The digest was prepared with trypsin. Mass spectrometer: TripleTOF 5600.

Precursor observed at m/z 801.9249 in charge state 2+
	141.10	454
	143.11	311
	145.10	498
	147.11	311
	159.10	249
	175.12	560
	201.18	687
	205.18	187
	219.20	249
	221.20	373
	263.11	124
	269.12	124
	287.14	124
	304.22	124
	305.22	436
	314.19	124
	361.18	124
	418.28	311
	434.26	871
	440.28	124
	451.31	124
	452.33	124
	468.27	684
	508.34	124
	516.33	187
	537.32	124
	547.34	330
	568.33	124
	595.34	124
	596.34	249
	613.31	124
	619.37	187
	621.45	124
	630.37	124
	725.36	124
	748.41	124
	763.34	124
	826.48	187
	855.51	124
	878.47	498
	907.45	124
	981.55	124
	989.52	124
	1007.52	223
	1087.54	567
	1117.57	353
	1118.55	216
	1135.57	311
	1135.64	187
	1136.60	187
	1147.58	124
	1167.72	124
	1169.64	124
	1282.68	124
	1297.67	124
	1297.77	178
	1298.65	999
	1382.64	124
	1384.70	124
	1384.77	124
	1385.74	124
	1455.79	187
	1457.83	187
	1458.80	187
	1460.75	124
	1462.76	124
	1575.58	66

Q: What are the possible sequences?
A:
1) (+304.21)-YQETFNVIER (prob. 0.98)

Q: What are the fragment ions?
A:
1087.54,b6
175.12,y1
878.47,y7
305.22,cleaved tag
1117.57,y9-H2O
1135.57,y9
596.34,b2
1007.52,y8
1118.55,y9-NH3
287.14,y2-NH3
440.28,a1
568.33,a2
630.37,y5
725.36,b3
989.52,y8-H2O
1282.68,b8-NH3

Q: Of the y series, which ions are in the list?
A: y1, y5, y7, y8 and y9.